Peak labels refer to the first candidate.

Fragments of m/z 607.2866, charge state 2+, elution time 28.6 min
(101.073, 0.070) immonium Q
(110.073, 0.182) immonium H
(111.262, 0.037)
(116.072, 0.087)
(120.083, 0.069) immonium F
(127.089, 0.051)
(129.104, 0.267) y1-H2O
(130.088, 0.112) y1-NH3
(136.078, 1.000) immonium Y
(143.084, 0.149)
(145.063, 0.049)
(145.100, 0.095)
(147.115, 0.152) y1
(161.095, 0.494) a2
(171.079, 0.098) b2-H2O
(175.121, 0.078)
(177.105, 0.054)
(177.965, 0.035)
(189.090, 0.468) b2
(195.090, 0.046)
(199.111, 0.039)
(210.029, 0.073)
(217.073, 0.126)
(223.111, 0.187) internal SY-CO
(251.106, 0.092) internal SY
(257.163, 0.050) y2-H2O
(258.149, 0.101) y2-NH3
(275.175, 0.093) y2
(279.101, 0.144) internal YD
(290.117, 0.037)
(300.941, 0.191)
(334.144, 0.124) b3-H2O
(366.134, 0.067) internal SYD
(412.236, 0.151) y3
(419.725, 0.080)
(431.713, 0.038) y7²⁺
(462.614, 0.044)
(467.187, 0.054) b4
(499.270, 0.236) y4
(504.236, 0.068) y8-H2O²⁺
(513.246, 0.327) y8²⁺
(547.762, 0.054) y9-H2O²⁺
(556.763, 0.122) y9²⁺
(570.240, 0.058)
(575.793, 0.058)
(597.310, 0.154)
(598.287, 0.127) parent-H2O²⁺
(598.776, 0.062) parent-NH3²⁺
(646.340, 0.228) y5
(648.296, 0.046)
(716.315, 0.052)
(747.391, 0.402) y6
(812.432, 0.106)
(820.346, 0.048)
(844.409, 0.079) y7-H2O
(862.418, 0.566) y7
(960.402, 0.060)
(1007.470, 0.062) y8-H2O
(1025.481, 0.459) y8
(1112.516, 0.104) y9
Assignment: TSYDTFSHQK, 0.99
Mods: none
Elemental formula: C53H76N14O19
Calculated mass: 1212.5411 Da
Precursor mass error: +14.4 ppm
Explained intensity: 79%
Precursor neutral mass: 1212.559 Da
Stretches of unproven order: none

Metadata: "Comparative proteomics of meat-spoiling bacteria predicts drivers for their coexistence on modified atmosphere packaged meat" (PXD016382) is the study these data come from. The sample: material: bacterial cells; medium: meat simulation medium; time: exponential growth phase. The digesting enzyme was trypsin. Recorded with HCD fragmentation (instrument: Q Exactive HF-X).